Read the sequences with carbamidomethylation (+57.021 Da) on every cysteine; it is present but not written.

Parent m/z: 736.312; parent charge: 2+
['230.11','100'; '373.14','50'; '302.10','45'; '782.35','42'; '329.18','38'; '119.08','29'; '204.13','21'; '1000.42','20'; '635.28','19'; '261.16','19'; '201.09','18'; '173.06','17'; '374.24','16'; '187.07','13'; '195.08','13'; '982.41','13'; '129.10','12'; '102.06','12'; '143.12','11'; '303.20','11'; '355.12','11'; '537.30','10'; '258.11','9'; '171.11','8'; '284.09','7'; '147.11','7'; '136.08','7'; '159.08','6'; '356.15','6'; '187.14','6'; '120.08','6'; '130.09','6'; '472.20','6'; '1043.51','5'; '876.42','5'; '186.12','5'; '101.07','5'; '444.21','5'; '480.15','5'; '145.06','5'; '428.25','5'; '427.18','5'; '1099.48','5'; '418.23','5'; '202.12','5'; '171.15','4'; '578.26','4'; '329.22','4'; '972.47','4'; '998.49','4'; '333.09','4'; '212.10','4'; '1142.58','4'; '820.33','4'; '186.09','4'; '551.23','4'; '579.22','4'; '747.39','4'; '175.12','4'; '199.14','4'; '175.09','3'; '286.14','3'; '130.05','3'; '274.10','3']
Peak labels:
  147.11 y1
  204.13 y2
  303.20 y3
  418.23 y4
  578.26 y5
  635.28 y6
  782.35 y7
  1000.42 y8
  1099.48 y9
  173.06 b2
  302.10 b3
  373.14 b4
  472.20 b5
  129.10 y1-H2O
  130.09 y1-NH3
  186.12 y2-H2O
  982.41 y8-H2O
  284.09 b3-H2O
  355.12 b4-H2O
  145.06 a2
  274.10 a3
  444.21 a5
  143.12 internal-AV-CO
  159.08 internal-GE-CO
  171.11 internal-AV
  187.07 internal-GE
  201.09 internal-EA
  258.11 internal-GEA
  333.09 internal-GCD
  480.15 internal-FGCD
  102.06 imm E
  120.08 imm F
Sequences that fit:
1) DGEAVW(+31.99)FGCDVGK	good
Matched intensity: 55% | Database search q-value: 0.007 | Protein: Bleomycin hydrolase (BLMH, Q13867) | Protein positions: 318-330 | Precursor neutral mass: 1470.609 Da

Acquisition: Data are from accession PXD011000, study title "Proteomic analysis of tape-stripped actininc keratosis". Sample from Homo sapiens. Sample details: material: skin stratum corneum (tape strip); clinical group: actinic keratosis lesion. Digestion was done with trypsin. The peptide ions were fragmented by HCD; the mass spectrometer was Q Exactive.